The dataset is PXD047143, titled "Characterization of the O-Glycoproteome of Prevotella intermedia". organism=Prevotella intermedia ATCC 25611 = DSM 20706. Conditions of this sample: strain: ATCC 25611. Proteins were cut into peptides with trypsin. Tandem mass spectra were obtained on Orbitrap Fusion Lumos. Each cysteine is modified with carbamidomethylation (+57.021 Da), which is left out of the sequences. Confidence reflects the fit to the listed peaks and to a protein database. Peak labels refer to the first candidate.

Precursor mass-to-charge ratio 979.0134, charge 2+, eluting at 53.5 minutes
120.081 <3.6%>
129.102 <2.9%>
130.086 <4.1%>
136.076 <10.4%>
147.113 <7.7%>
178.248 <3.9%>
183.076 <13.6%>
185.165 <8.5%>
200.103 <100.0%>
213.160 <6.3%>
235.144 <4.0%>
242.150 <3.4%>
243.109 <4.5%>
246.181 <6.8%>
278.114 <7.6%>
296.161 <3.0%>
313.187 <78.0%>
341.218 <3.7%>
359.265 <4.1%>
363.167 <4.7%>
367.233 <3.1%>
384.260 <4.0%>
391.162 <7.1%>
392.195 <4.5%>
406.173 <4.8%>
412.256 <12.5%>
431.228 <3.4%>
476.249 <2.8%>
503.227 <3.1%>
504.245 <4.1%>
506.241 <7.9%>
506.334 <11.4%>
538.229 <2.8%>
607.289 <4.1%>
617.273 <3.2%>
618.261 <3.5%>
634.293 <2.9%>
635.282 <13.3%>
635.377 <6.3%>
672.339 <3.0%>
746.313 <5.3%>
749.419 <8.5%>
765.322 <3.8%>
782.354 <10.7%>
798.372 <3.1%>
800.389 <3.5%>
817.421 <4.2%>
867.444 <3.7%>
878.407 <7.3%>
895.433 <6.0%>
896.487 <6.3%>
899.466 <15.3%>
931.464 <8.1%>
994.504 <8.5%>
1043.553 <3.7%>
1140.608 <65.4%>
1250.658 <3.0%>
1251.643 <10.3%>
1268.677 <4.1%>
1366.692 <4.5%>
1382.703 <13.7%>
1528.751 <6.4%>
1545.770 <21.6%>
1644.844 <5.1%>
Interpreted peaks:
147.113 y1
246.181 y2
359.265 y3
506.334 y4
635.377 y5
749.419 y6
896.487 y7
1043.553 y8
1140.608 y9
1268.677 y10
1382.703 y11
1545.770 y12
1644.844 y13
200.103 b2
313.187 b3
412.256 b4
817.421 b7
129.102 y1-H2O
130.086 y1-NH3
1250.658 y10-H2O
1251.643 y10-NH3
1528.751 y12-NH3
183.076 b2-NH3
296.161 b3-NH3
672.339 b6-NH3
800.389 b7-NH3
384.260 a4
185.165 internal LV-CO
213.160 internal LV
242.150 internal QL
243.109 internal NQ
278.114 internal YN
341.218 internal QLV
391.162 internal FNE
392.195 internal PFF
406.173 internal YNQ
503.227 internal YNQP
504.245 internal NEFL
506.241 internal PFFN
538.229 internal FFNE
635.282 internal PFFNE
782.354 internal PFFNEF
120.081 imm. F
136.076 imm. Y
Interpretation: AQLVYNQPFFNEFLVK
Probability: 99%
Calculated monoisotopic mass: 1956.0145 Da
Error: -1.2 ppm
Matched intensity: 84%
Backbone bonds with an ion: 14 of 15
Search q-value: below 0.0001
Observed mass: 1956.012 Da
Stretches of unproven order: A1-Q2